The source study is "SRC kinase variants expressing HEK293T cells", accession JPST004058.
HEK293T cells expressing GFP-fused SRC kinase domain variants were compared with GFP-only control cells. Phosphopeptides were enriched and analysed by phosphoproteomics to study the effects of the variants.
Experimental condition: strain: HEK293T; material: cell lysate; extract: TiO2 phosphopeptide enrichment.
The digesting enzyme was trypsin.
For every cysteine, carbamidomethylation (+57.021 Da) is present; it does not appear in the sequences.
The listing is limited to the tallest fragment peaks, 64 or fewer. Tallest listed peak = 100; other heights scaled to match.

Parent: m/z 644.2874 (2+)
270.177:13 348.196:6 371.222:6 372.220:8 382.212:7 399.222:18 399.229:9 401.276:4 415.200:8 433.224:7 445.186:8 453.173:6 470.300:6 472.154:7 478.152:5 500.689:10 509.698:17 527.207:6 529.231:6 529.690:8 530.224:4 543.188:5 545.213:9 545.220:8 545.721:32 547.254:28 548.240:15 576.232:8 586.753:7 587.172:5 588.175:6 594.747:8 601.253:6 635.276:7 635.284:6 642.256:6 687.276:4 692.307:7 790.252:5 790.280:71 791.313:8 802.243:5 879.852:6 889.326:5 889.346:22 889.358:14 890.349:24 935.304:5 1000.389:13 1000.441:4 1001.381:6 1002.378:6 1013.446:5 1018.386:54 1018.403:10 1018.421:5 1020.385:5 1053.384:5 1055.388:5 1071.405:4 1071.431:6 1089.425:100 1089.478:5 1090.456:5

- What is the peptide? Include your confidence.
  VVAEVY(ph)DQER
Posterior probability: 99%

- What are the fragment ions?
  m/z 547.254: y4
m/z 790.280: y5
m/z 889.346: y6
m/z 1018.386: y7
m/z 509.698: y7^2
m/z 1089.425: y8
m/z 545.213: y8^2
m/z 594.747: y9^2
m/z 270.177: b3
m/z 399.222: b4
m/z 415.200: y3-NH3
m/z 529.231: y4-H2O
m/z 530.224: y4-NH3
m/z 1000.389: y7-H2O
m/z 1001.381: y7-NH3
m/z 500.689: y7-H2O^2
m/z 1071.405: y8-H2O
m/z 635.276: p-H2O^2
m/z 543.188: int. AEVY(ph)
m/z 587.172: int. EVY(ph)D
m/z 890.349: y6 M+1
m/z 1002.378: y7-NH3 M+1